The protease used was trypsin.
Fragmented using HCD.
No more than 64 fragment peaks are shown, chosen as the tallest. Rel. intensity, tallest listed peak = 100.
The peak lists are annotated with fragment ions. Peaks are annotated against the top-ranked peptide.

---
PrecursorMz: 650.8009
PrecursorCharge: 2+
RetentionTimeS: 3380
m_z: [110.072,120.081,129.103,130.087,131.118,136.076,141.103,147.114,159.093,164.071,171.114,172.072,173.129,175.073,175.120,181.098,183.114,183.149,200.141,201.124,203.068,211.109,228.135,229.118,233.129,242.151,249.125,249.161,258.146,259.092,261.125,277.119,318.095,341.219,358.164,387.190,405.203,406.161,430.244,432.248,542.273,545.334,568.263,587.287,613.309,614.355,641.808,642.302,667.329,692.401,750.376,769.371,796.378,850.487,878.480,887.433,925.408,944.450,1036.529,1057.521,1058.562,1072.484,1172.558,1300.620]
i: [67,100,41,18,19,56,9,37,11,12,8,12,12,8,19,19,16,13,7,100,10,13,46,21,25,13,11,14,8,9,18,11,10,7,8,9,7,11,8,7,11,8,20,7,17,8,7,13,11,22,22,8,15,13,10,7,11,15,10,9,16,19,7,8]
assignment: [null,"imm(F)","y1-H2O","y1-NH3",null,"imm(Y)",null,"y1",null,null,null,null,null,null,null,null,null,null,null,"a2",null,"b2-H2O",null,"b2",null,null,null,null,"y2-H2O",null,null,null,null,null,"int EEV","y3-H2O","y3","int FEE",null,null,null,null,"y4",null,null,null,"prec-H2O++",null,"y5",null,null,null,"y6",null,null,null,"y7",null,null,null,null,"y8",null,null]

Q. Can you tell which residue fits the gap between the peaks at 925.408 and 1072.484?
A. Gap 147.076: phenylalanine (F), residue mass 147.068.

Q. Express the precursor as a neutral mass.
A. 1299.587 Da, calculated as (m/z − 1.00728) × 2.

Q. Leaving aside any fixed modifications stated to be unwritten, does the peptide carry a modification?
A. No modification to report.

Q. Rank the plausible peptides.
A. DIFEEVYEEK, near certain

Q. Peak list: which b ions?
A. b2.